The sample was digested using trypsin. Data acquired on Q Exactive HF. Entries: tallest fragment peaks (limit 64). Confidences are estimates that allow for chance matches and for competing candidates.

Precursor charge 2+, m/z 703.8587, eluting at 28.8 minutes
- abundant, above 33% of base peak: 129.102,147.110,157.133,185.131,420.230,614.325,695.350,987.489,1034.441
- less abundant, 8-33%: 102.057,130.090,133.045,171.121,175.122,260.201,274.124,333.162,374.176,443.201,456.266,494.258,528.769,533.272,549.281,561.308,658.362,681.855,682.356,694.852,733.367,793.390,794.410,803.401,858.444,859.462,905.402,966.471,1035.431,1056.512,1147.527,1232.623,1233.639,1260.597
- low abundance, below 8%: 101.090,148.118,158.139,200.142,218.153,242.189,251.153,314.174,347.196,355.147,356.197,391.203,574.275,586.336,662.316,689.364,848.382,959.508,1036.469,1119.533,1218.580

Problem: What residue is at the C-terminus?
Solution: Residue: lysine (K).

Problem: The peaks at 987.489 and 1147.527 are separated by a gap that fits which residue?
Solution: The residue matching the gap of 160.038 is cysteine (C) with carbamidomethylation, residue mass 160.031.

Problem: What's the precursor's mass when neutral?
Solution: 1405.703 Da; that is (m/z − 1.00728) times 2.

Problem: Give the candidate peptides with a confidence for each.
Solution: RAVEGTPFEC[+57.0215]LK (0.99)

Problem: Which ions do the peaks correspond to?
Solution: 102.057: immonium E, 129.102: y1-18, 133.045: immonium C(cam), 242.189: y2-18, 260.201: y2, 347.196: b7-18^2+, 356.197: b7^2+, 374.176: int. PFE, 420.230: y3, 456.266: b4, 494.258: b9^2+, 549.281: y4, 574.275: b10^2+, 586.336: a6, 614.325: b6, 694.852: precursor-18^2+, 695.350: precursor-17^2+, 793.390: y6, 858.444: b8, 987.489: b9, 1119.533: a10, 1147.527: b10, 1232.623: y11-18, 1260.597: b11

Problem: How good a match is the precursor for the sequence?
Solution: Expected m/z 703.8585; deviation +0.3 ppm.